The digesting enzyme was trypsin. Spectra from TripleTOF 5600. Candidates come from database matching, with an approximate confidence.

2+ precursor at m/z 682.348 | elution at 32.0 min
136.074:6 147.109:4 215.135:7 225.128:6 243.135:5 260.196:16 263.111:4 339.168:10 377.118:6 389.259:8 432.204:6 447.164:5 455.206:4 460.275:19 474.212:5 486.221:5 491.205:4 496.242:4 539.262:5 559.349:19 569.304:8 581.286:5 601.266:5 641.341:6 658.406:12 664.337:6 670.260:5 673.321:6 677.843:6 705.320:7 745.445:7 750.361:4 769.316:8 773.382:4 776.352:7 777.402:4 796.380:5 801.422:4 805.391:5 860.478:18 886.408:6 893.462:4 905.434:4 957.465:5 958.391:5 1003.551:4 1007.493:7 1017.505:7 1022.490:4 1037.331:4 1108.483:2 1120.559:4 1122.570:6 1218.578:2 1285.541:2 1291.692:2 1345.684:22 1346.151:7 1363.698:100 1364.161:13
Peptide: ELNM[+15.9949]DSVVAEIK
Confidence: fairly confident, 90%
Not ruled out: none in contention
Modifications: oxidation on M4; Molecular formula: C57H98N14O22S; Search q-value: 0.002; Measured neutral mass: 1362.681 Da; Residues the ladder does not order: E1-L2, A9-E10, I11-K12
Matched peaks:
a2 215.135
b2 243.135
y2 260.196
b3-H2O 339.168
y4 460.275
y5 559.349
y6 658.406
y7 745.445
y8 860.478
b8-H2O 886.408
y9 1007.493